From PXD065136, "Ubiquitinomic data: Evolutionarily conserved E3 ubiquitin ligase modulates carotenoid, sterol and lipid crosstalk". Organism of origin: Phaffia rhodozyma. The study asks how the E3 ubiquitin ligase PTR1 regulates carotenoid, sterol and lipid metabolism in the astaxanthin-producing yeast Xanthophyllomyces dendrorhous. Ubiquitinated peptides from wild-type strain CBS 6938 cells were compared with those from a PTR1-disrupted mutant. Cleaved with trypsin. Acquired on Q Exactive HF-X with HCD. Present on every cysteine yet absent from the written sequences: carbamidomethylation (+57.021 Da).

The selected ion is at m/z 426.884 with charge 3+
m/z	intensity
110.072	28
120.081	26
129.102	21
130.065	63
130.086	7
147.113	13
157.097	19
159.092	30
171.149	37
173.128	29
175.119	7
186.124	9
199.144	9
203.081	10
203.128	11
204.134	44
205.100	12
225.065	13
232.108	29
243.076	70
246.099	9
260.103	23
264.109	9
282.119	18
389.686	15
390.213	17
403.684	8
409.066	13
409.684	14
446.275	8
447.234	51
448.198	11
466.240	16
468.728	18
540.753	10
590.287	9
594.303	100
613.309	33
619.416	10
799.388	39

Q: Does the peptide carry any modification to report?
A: None to report.

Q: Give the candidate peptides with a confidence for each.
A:
1. VVGSHWFSFGR, probability 99%

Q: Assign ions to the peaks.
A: 110.072 H immonium; 120.081 F immonium; 159.092 W immonium; 171.149 a2+; 175.119 y1+; 199.144 b2+; 264.109 GSH-H2O internal; 282.119 GSH internal; 466.240 y4+; 468.728 y7++; 540.753 y9++; 590.287 y10++; 613.309 y5+; 799.388 y6+

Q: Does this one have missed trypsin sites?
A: No missed sites.

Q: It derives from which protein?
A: 3'-5' exonuclease (A0A0F7SN75), residues 523 to 533.

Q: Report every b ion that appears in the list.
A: b2.